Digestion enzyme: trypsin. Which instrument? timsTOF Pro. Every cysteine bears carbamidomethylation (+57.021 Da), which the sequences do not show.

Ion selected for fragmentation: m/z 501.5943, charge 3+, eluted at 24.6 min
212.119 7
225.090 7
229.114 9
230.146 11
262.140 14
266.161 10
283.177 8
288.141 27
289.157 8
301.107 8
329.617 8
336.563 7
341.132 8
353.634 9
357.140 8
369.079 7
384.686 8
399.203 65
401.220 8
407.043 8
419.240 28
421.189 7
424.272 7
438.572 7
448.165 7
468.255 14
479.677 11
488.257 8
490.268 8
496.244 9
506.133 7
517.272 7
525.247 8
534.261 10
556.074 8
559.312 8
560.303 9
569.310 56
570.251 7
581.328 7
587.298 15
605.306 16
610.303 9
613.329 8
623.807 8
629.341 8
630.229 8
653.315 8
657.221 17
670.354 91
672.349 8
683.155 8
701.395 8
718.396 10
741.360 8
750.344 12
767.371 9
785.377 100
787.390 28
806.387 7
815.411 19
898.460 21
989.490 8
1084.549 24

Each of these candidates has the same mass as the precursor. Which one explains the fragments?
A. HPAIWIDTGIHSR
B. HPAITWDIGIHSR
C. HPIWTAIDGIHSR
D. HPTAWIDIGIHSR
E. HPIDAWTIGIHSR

Chosen: A (HPAIWIDTGIHSR).

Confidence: secure, 99%
Assignments: 785.377 -> y7; 670.354 -> y6; 399.203 -> y3; 569.310 -> y5; 419.240 -> b4; 288.141 -> b3-H2O; 1084.549 -> y9; 898.460 -> y8; 815.411 -> b7-H2O; 605.306 -> b5; 587.298 -> b5-H2O; 468.255 -> internal PAIW; 534.261 -> y9-NH3^2+; 718.396 -> b6; 767.371 -> y7-H2O; 229.114 -> internal ID; 496.244 -> b9^2+; 401.220 -> b4-H2O; 384.686 -> y7-NH3^2+; 653.315 -> y6-NH3